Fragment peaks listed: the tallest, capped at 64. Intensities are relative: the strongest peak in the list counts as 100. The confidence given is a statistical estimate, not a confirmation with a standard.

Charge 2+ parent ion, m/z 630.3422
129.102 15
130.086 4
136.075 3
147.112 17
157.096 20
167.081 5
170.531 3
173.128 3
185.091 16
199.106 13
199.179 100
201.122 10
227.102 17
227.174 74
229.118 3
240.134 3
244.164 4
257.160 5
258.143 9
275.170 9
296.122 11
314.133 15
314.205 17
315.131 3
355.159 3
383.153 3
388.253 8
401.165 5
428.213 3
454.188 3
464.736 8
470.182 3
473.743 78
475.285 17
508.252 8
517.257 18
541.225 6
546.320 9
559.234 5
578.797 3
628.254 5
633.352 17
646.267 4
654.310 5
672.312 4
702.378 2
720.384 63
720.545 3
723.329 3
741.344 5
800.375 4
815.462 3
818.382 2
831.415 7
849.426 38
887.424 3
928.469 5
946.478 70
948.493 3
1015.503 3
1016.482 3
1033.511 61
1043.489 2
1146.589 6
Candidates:
  LLSPESSASLQK (firm)
Formula: C54H94N14O20
Calculated monoisotopic mass: 1258.6769 Da
Mass error: -5.6 ppm
Backbone bonds with an ion: 11 of 11
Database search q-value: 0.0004
Measured neutral mass: 1258.670 Da
Peptide ends: one end was not made by the enzyme
Stretches of unproven order: none
Assignments: 199.18 -> a(2); 473.74 -> y(9)(2+); 227.17 -> b(2); 946.48 -> y(9); 720.38 -> y(7); 1033.51 -> y(10); 849.43 -> y(8); 157.10 -> internal-SP-CO; 517.26 -> y(10)(2+); 227.10 -> internal-PE; 475.29 -> y(4); 314.21 -> b(3); 147.11 -> y(1); 633.35 -> y(6); 185.09 -> internal-SP; 129.10 -> y(1)-H2O; 314.13 -> internal-SPE; 199.11 -> internal-PE-CO; 296.12 -> internal-SPE-H2O; 201.12 -> internal-LS; 275.17 -> y(2); 258.14 -> y(2)-NH3; 546.32 -> y(5); 388.25 -> y(3); 508.25 -> y(10)-H2O(2+); 464.74 -> y(9)-H2O(2+); 831.42 -> y(8)-H2O; 1146.59 -> y(11); 257.16 -> y(2)-H2O; 401.17 -> internal-SPES; 928.47 -> y(9)-H2O; 559.23 -> internal-PESSAS; 167.08 -> internal-SP-H2O; 130.09 -> y(1)-NH3; 1016.48 -> y(10)-NH3; 173.13 -> internal-LS-CO; 1015.50 -> y(10)-H2O; 702.38 -> y(7)-H2O

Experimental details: The peptides result from digestion with trypsin. MS2 spectra: HCD, acquired on Orbitrap Exploris 480.